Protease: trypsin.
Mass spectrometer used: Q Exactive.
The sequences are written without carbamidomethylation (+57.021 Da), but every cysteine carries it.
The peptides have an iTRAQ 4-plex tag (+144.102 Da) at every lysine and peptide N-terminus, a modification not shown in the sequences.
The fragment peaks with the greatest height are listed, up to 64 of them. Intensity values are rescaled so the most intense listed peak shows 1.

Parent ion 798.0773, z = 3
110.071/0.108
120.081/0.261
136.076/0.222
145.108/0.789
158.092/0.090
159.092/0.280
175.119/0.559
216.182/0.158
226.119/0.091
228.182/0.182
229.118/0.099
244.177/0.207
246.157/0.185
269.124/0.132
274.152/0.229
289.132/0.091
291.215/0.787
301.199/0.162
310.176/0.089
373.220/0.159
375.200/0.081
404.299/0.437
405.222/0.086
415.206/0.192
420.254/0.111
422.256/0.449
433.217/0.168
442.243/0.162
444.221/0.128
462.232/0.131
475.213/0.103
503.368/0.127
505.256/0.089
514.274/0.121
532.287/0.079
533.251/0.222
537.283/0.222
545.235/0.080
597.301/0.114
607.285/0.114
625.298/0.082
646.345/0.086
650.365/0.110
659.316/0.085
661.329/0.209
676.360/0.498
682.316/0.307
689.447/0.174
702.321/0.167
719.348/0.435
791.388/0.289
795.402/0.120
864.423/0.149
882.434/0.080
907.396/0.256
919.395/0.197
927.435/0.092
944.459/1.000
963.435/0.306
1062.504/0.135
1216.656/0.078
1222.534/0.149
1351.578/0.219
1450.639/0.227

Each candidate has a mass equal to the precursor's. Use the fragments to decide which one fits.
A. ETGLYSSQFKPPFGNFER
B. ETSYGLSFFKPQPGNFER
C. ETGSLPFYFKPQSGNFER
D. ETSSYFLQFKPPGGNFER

Result: B, ETSYGLSFFKPQPGNFER. The b and y ion matches total 6 for A, 12 for B, 4 for C and 5 for D.

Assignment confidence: secure, 99%
Fragment annotation: imm. F (120.081); imm. Y (136.076); tag ion (145.108); y1-17 (158.092); y1 (175.119); y3^2+ (226.119); a1 (246.157); internal PGN (269.124); b1 (274.152); b2 (375.200); y7-18^2+ (415.206); y3-18 (433.217); b3-18 (444.221); b3 (462.232); internal PGNFE (545.235); a4 (597.301); b4-18 (607.285); b4 (625.298); b5 (682.316); y6-17 (702.321); y6 (719.348); b6 (795.402); b7-18 (864.423); b7 (882.434); y8-17 (927.435); y8 (944.459); y9 (1216.656)